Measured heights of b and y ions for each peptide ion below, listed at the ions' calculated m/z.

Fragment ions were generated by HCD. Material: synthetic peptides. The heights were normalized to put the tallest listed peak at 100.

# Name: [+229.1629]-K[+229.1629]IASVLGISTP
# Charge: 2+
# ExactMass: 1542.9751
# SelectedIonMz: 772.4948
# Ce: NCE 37
Mass;RelativeIntensity;Ion
564.381;100;b7²⁺
535.871;34;b6²⁺
479.328;32;b5²⁺
620.923;19;b8²⁺
116.071;16;y1
664.439;13;b9²⁺
1127.755;11;b7
217.118;8;y2
587.428;5;b1
858.581;5;b4
957.650;5;b5
1070.734;4;b6
700.512;3;b2
771.549;3;b3
1240.839;2;b8
1327.871;1;b9
$$$$

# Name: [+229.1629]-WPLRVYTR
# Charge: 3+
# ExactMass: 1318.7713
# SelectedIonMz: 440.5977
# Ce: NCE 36
Mass;RelativeIntensity;Ion
416.250;100;b1
175.119;89;y1
452.772;69;y7²⁺
538.298;56;y4
439.230;46;y3
391.747;35;b4²⁺
626.386;22;b3
441.282;19;b5²⁺
573.337;19;b7²⁺
522.813;16;b6²⁺
904.536;14;y7
276.167;10;y2
138.587;5;y2²⁺
$$$$

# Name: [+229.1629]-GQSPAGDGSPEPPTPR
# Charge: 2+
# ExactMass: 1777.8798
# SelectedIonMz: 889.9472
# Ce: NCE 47
Mass;RelativeIntensity;Ion
567.325;100;y5
415.250;51;b2
287.192;47;b1
502.282;39;b3
272.172;30;y2
842.421;19;b7
175.119;18;y1
937.474;17;y9
670.372;9;b5
986.474;9;b9
470.272;8;y4
899.442;7;b8
727.394;6;b6
793.420;5;y7
373.219;2;y3
599.335;2;b4
1212.569;2;b11
1277.612;2;y13
880.452;1;y8
1109.522;1;y11
$$$$

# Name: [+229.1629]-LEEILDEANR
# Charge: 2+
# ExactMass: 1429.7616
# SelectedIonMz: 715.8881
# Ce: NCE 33
Mass;RelativeIntensity;Ion
489.242;100;y4
942.535;76;b6
601.339;46;b3
175.119;43;y1
714.424;37;b4
360.199;33;y3
343.254;28;b1
1071.577;24;b7
1088.522;24;y9
472.297;23;b2
827.508;19;b5
830.437;14;y7
959.479;14;y8
1256.657;10;b9
717.353;9;y6
1142.614;8;b8
604.269;7;y5
289.162;5;y2
$$$$